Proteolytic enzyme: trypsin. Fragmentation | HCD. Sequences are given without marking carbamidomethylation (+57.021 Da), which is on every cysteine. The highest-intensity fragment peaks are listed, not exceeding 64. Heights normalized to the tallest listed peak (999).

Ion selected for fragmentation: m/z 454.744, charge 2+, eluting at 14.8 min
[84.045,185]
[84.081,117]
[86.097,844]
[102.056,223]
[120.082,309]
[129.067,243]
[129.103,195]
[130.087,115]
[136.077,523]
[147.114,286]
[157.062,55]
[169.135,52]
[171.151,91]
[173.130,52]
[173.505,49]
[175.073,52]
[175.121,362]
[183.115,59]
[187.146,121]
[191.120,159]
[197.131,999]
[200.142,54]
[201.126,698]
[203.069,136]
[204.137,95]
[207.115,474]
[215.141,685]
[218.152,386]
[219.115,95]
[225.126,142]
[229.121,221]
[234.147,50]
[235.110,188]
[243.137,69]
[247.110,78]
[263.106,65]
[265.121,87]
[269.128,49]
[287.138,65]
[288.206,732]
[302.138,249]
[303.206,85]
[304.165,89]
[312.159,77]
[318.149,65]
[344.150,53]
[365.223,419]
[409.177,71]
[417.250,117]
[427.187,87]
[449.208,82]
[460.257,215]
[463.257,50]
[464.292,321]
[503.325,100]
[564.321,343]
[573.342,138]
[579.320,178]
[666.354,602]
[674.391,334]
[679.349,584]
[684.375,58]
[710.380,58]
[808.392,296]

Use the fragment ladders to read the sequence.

The uncharged mass of the precursor at m/z 454.744 (2+) is 907.473 Da.

y series | from C-terminus | start H2O + H+ (19.018):
y1 147.114: +128.096 = K
y2 218.152: +71.038 = A
y3 365.223: +147.071 = F
y4 464.292: +99.069 = V
y5 579.320: +115.028 = D
y6 666.354: +87.034 = S
From the last y ion to the intact peptide (MH+): 242.13 = a gap that could be E + L/I, or K + N

Together the steps give <gap 242.13>SDVFAK, with each open stretch written as its mass.

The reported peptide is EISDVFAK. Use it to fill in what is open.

EI accounts for the 242.13 gap (calc. 242.127).
The whole peptide comes to 907.465 Da, against 907.473 measured.

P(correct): 99%
Matched peaks:
m/z 84.05: imm E-H2O
m/z 84.08: imm K-NH3
m/z 86.10: imm L/I
m/z 102.06: a1
m/z 120.08: imm F
m/z 129.10: y1-H2O
m/z 130.09: y1-NH3
m/z 147.11: y1
m/z 200.14: y2-H2O
m/z 201.13: y2-NH3
m/z 215.14: a2
m/z 218.15: y2
m/z 225.13: b2-H2O
m/z 243.14: b2
m/z 302.14: int(SDV)
m/z 312.16: b3-H2O
m/z 365.22: y3
m/z 427.19: b4-H2O
m/z 449.21: int(SDVF)
m/z 464.29: y4
m/z 579.32: y5
m/z 666.35: y6